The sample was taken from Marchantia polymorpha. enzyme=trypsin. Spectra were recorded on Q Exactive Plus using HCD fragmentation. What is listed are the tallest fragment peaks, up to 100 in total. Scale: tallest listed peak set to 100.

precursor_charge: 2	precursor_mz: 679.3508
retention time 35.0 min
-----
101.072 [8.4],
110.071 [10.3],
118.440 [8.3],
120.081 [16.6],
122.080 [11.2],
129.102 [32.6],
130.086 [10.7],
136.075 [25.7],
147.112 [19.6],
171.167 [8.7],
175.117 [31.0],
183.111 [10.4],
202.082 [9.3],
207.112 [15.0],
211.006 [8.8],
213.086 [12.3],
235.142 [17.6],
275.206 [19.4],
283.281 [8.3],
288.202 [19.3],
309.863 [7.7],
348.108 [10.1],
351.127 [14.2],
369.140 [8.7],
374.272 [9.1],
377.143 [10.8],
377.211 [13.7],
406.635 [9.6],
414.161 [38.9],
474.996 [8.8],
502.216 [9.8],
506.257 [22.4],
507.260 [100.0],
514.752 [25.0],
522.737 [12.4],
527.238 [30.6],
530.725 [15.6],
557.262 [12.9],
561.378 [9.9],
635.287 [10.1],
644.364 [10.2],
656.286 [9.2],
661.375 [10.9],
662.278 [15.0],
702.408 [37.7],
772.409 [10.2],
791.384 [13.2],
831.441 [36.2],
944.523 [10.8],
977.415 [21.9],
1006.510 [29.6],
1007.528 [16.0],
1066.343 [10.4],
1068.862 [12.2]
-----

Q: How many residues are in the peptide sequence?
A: Number of residues: 12.

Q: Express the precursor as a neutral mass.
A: By the relation M = (m/z − 1.00728) × 2, M is 1356.687 Da.

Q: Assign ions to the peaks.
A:
mz,ion
101.072,imm(Q)
129.102,y1-H2O+
130.086,y1-NH3+
147.112,y1+
213.086,b2+
275.206,y2+
374.272,y3+
414.161,b4+
527.238,b5+
656.286,b6+
702.408,y6+
831.441,y7+
944.523,y8+

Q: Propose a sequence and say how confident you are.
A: [Gln->pyro-Glu]-QTSNLEAEQVKK
Confidence: almost certain

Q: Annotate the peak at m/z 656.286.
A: It is b6+ at m/z 656.286: the first 6 residues (QTSNLE), charge 1+.